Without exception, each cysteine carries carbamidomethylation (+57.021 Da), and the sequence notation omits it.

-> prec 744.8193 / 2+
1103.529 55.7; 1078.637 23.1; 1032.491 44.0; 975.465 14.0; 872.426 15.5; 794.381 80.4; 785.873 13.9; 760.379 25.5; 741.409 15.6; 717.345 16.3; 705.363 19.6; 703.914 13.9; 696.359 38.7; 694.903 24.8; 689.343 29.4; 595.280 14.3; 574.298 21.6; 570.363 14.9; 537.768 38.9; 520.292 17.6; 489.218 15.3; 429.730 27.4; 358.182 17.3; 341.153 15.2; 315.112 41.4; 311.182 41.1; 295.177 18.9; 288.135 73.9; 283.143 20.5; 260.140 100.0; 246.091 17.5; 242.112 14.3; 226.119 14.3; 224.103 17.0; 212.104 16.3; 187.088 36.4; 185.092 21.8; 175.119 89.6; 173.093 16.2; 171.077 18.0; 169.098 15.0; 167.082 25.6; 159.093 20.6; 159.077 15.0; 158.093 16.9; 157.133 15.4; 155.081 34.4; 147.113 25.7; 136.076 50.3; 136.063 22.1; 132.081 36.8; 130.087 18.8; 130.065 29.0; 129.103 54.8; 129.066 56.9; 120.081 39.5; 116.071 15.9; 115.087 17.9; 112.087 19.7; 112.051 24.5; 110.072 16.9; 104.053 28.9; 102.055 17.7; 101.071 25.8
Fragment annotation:
101.07 → imm Q
104.05 → imm M
112.09 → imm R-NH3
158.09 → y1-NH3+
159.09 → imm W
175.12 → y1+
260.14 → a2+
288.14 → b2+
341.15 → b3-H2O+
358.18 → y3-H3PO4+
489.22 → y4-H3PO4+
689.34 → y6-H3PO4+
760.38 → y7-H3PO4+
975.47 → y9-H3PO4+
1032.49 → y10-H3PO4+
1103.53 → y11-H3PO4+
Top candidate: TWAGSQASLMNS[+79.9663]R
Match probability: 90%
Alternative assignments: TWAGSQAS[+79.9663]LMNSR (10%)
The site of the modification is ambiguous.
Monoisotopic mass: 1487.6228 Da; Share of listed intensity explained: 33%; Precursor neutral mass: 1487.624 Da

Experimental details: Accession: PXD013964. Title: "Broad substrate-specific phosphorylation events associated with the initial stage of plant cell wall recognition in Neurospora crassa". The biological material was derived from Neurospora crassa. The sample: strain: FGSC 2489; genotype: wild type; medium: Vogel's salts, pre-grown on 2% sucrose; treatment: no carbon; time: 1 hour; extract: IMAC phosphopeptide enrichment. The experiment used Q Exactive as its mass spectrometer.